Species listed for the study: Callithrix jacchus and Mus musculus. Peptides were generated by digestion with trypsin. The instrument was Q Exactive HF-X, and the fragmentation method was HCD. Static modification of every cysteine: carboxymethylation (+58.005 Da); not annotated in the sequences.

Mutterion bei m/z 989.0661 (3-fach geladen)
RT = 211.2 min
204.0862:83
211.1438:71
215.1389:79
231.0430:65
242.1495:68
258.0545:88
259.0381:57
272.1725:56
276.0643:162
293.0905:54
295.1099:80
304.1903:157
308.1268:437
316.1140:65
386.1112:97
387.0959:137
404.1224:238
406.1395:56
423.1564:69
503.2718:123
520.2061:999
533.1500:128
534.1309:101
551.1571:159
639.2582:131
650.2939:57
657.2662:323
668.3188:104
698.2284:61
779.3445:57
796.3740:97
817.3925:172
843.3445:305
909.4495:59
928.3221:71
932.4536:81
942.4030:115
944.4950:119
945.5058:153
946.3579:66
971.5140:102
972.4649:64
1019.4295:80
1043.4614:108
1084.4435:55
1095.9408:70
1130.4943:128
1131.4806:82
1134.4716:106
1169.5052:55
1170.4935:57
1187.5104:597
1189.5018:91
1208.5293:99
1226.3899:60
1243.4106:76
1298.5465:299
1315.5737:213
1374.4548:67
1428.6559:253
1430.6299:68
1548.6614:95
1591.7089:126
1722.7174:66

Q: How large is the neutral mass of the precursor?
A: Computed: 2964.176 Da. Method: (m/z − 1.00728) × 3.

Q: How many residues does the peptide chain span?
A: A total of 24 residues.

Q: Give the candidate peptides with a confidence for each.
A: CNQM[Oxidation]FTEGEEMYLQGSTVWHPDCK [confident, 99%]

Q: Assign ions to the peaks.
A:
- y2, 308.1268
- y3, 423.1564
- y4, 520.2061
- y5, 657.2662
- y6, 843.3445
- y7, 942.4030
- y8, 1043.4614
- y9, 1130.4943
- y10, 1187.5104
- y11, 1315.5737
- y12, 1428.6559
- y13, 1591.7089
- y13 2+, 796.3740
- y17 2+, 1019.4295
- y19 2+, 1134.4716
- b2, 276.0643
- b3, 404.1224
- b4, 551.1571
- b5, 698.2284
- b7, 928.3221
- b10, 1243.4106
- b11, 1374.4548
- y5-H2O, 639.2582
- y10-H2O, 1169.5052
- y10-NH3, 1170.4935
- y11-NH3, 1298.5465
- b2-H2O, 258.0545
- b2-NH3, 259.0381
- b3-H2O, 386.1112
- b3-NH3, 387.0959
- b4-H2O, 533.1500
- b4-NH3, 534.1309
- b10-NH3, 1226.3899
- int. LQ, 242.1495
- int. M[Oxidation]F, 295.1099
- int. EGE, 316.1140

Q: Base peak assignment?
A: At m/z 520.2061 the ion is y4, which denotes the last 4 residues (PDCK), charge 1+.

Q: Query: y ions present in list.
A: y2, y3, y4, y5, y6, y7, y8, y9, y10, y11, y12, y13, y17 and y19.

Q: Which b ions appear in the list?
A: b2, b3, b4, b5, b7, b10 and b11.

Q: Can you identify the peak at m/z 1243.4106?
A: mz=1243.4106; ion=b10; description=the first 10 residues (CNQMFTEGEE), charge 1+